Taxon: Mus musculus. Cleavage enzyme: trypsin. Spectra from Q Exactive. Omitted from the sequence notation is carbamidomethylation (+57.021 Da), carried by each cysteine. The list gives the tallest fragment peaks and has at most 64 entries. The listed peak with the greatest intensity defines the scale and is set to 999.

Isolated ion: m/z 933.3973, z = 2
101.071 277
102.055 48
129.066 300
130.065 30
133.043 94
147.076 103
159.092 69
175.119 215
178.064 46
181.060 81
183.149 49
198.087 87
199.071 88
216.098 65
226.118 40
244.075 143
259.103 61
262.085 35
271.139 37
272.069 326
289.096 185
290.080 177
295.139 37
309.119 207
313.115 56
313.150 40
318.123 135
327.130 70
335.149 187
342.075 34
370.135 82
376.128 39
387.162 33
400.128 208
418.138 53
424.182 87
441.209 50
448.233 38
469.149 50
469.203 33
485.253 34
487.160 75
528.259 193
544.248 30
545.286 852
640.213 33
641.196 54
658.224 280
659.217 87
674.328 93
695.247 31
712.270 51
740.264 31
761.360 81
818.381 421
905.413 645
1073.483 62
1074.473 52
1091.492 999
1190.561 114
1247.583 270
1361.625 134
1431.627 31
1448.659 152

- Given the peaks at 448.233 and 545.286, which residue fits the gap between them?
  Spacing 97.053 -> proline (P), residue mass 97.053.

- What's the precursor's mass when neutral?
  Using (m/z − 1.00728) × 2, the mass is 1864.780 Da.

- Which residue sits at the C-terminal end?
  Arginine [R].

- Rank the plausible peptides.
  ECQSNGVWSGSEPICR (0.99)

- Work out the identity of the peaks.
  1091.492  y9
545.286  y4
905.413  y8
818.381  y7
272.069  b2-18
658.224  b6-18
101.071  immonium Q
1247.583  y11
175.119  y1
400.128  b3-18
528.259  y4-17
335.149  y2
289.096  internal-CQ
290.080  b2
1448.659  y13
318.123  y2-17
1361.625  y12
1190.561  y10
133.043  immonium C(cam)
674.328  y5
198.087  internal-QS-18
761.360  y6
487.160  b4-18
159.092  immonium W
216.098  internal-QS
1073.483  y9-18
259.103  internal-SNG
418.138  b3
1074.473  y9-17
102.055  a1
376.128  internal-CQS
448.233  y3
271.139  internal-NGV
262.085  a2
387.162  internal-QSNG
1431.627  y13-17

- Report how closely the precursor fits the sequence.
  Calculation gives m/z 933.3989, hence an error of -1.7 ppm.